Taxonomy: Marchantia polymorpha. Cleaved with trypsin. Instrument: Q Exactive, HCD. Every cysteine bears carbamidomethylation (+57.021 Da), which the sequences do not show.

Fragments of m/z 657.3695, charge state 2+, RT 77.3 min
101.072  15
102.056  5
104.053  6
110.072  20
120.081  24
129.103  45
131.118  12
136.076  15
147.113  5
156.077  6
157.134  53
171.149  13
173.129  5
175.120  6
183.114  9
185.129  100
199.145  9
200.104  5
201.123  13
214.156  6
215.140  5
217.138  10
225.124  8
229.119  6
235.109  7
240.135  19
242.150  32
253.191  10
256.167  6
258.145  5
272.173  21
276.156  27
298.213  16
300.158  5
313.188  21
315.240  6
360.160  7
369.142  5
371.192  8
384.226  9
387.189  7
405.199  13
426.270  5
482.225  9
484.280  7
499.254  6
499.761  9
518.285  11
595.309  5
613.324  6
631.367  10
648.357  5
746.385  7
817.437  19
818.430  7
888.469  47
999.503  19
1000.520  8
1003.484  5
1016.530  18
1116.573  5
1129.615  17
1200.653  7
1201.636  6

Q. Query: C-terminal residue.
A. E = glutamate.

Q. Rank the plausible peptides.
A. IALQAADLLEKE (almost certain, 99%)

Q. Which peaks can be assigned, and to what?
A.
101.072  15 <Q immonium>
102.056  5 <E immonium>
104.053  6 <?>
110.072  20 <?>
120.081  24 <?>
129.103  45 <?>
131.118  12 <?>
136.076  15 <?>
147.113  5 <?>
156.077  6 <?>
157.134  53 <a2>
171.149  13 <?>
173.129  5 <?>
175.120  6 <?>
183.114  9 <?>
185.129  100 <b2>
199.145  9 <?>
200.104  5 <QA internal>
201.123  13 <DL-CO internal>
214.156  6 <LQ-CO internal>
215.140  5 <?>
217.138  10 <?>
225.124  8 <?>
229.119  6 <DL internal>
235.109  7 <?>
240.135  19 <?>
242.150  32 <LQ internal>
253.191  10 <?>
256.167  6 <?>
258.145  5 <y2-H2O>
272.173  21 <?>
276.156  27 <y2>
298.213  16 <b3>
300.158  5 <ADL internal>
313.188  21 <ALQ internal>
315.240  6 <?>
360.160  7 <?>
369.142  5 <?>
371.192  8 <AADL internal>
384.226  9 <ALQA internal>
387.189  7 <y3-H2O>
405.199  13 <y3>
426.270  5 <b4>
482.225  9 <?>
484.280  7 <?>
499.254  6 <?>
499.761  9 <y9-H2O²⁺>
518.285  11 <y4>
595.309  5 <?>
613.324  6 <?>
631.367  10 <y5>
648.357  5 <?>
746.385  7 <?>
817.437  19 <y7>
818.430  7 <?>
888.469  47 <y8>
999.503  19 <y9-NH3>
1000.520  8 <?>
1003.484  5 <?>
1016.530  18 <y9>
1116.573  5 <?>
1129.615  17 <y10>
1200.653  7 <y11>
1201.636  6 <?>

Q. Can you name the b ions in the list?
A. b2, b3 and b4.